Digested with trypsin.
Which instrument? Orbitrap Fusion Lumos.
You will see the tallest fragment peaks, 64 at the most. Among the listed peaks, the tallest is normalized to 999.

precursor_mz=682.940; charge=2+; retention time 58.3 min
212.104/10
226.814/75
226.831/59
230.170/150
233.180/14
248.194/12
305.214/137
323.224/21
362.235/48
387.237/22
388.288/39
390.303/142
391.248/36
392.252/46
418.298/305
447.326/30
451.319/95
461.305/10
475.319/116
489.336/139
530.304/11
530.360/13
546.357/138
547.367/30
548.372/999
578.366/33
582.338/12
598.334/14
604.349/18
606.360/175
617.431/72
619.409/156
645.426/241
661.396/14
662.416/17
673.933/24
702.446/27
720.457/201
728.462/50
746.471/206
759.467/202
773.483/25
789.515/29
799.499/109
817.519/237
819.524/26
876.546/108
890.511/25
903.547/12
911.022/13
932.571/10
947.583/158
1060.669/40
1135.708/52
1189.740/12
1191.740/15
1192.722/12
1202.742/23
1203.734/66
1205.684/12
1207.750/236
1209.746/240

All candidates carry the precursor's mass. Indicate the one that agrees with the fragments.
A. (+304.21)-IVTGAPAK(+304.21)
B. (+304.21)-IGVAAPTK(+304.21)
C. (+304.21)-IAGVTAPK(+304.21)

Answer: C
b and y ions with a match: 5 for A, 6 for B and 12 for C.

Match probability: 99%
Fragment matches: 548.372 y2; 418.298 b1; 645.426 b4; 746.471 b5; 720.457 y4; 947.583 y7; 619.409 y3; 390.303 a1; 489.336 b2; 546.357 b3; 305.214 intact tag; 799.499 b6-18; 876.546 y6; 451.319 y1; 617.431 a4; 728.462 b5-18; 702.446 y4-18; 819.524 y5; 673.933 parent-18^2; 530.360 y2-18